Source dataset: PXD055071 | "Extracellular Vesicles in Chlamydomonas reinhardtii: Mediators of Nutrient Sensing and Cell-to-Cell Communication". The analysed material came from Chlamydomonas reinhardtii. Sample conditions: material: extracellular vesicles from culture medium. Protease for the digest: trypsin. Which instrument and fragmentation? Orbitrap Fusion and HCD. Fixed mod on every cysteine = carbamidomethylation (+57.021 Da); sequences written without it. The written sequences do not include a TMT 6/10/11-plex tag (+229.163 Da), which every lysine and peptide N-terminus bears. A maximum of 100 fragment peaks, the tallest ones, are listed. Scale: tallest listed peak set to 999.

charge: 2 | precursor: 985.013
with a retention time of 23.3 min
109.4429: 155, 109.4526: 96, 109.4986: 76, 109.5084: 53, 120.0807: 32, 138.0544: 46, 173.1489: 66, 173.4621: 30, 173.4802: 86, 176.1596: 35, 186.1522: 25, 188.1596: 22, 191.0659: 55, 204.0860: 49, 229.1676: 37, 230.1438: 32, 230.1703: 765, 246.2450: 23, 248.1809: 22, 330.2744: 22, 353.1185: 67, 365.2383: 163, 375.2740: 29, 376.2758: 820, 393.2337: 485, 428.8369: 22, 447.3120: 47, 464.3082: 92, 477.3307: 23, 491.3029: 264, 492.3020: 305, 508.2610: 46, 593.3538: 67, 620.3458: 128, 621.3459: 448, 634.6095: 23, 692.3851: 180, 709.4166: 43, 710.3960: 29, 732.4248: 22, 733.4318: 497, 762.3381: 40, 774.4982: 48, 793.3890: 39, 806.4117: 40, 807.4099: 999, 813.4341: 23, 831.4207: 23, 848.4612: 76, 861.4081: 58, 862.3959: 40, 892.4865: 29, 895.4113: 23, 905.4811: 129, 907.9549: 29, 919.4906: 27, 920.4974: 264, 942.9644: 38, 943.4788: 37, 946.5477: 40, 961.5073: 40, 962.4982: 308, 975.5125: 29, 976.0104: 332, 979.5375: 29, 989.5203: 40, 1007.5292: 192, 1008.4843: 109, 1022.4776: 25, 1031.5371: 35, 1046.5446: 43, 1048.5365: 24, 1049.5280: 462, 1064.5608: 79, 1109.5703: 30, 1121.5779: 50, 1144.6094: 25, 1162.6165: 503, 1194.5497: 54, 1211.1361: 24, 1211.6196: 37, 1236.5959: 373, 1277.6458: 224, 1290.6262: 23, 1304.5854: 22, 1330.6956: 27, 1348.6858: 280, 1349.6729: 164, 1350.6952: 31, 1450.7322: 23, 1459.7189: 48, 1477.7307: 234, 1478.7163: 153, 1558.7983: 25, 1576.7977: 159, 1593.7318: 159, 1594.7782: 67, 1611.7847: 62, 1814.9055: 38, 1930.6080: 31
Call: YVEADLSGGDLEDK (confident)
Modified residues: only the fixed ones
Calculated mass: 1968.0093 Da
Share of listed intensity explained: 79%
Bonds covered: 13 of 13
Measured neutral mass: 1968.011 Da
Residues whose order the peaks leave open: none
Explained peaks: 807.4099 is b5; 376.2758 is y1; 230.1703 is cleaved tag; 1162.6165 is y9; 733.4318 is y4; 393.2337 is b1; 1049.5280 is y8; 621.3459 is b3; 1236.5959 is b10; 976.0104 is p-18^2; 962.4982 is y7; 492.3020 is b2; 1348.6858 is y11; 920.4974 is b6; 491.3029 is y2; 1477.7307 is y12; 1277.6458 is y10; 1007.5292 is b7; 692.3851 is b4; 1349.6729 is b11; 365.2383 is a1; 1576.7977 is y13; 1593.7318 is b13; 1478.7163 is b12; 905.4811 is y6; 620.3458 is y3; 464.3082 is a2; 1064.5608 is b8; 848.4612 is y5; 593.3538 is a3; 1121.5779 is b9; 1459.7189 is y12-18; 1046.5446 is b8-18; 989.5203 is b7-18; 1031.5371 is y8-18; 979.5375 is a7; 1144.6094 is y9-18; 1558.7983 is y13-18; 831.4207 is y5-17; 1450.7322 is a12